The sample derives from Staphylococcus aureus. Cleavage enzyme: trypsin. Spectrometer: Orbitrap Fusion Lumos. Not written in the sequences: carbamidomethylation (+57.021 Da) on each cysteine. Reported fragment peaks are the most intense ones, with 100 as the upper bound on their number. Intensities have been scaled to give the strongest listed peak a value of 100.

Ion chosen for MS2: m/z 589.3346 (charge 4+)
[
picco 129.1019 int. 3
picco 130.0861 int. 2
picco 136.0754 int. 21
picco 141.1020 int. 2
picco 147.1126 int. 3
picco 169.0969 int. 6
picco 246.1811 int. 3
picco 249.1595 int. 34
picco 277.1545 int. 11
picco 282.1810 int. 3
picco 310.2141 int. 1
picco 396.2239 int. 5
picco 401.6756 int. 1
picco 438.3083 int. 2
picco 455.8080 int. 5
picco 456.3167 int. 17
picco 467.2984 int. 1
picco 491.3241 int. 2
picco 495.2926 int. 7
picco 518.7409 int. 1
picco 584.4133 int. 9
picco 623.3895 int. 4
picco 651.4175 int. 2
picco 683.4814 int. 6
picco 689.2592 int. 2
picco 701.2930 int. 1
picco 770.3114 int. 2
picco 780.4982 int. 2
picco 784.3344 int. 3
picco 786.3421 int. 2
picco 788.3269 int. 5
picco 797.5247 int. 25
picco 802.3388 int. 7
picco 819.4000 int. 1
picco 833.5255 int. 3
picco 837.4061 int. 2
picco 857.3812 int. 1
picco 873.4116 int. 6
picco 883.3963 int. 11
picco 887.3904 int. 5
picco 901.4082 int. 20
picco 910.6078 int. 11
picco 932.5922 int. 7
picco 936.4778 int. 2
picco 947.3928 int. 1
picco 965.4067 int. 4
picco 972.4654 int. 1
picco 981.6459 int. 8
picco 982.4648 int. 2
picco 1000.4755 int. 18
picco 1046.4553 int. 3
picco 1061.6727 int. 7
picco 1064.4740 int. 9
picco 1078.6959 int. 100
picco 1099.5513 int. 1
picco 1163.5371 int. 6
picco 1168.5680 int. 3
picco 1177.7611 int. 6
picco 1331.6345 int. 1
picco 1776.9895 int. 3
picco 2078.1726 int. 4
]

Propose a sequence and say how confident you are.
LYLTSHM[Oxidation]DTVVPAINVKPIVK
Reliability: 99%

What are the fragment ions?
1078.70 [y10], 249.16 [a2], 797.52 [y7], 136.08 [Imm-Y], 456.32 [y4], 277.15 [b2], 910.61 [y8], 584.41 [y5], 981.65 [y9], 1061.67 [y10-NH3], 495.29 [PAINV internal], 169.10 [PA internal], 683.48 [y6], 1177.76 [y11], 396.22 [PAIN internal], 455.81 [y8 2+], 623.39 [PAINVK internal], 2078.17 [y19], 147.11 [y1], 282.18 [PAI internal], 1776.99 [y16], 129.10 [y1-H2O], 246.18 [y2], 780.50 [y7-NH3], 438.31 [y4-H2O], 491.32 [y9 2+], 141.10 [PA-CO internal], 130.09 [y1-NH3], 310.21 [PIV internal]

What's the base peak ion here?
That's y10 at m/z 1078.6959, in other words the last 10 residues (PAINVKPIVK), charge 1+.

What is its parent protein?
M20/M25/M40 family metallo-hydrolase (D7S40_03605, A0A641ABF2), residues 74 to 94; number of other genes with the same peptide: 6.

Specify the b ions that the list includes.
b2.

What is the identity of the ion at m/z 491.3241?
m/z 491.3241 is y9 2+: the last 9 residues (AINVKPIVK), charge 2+.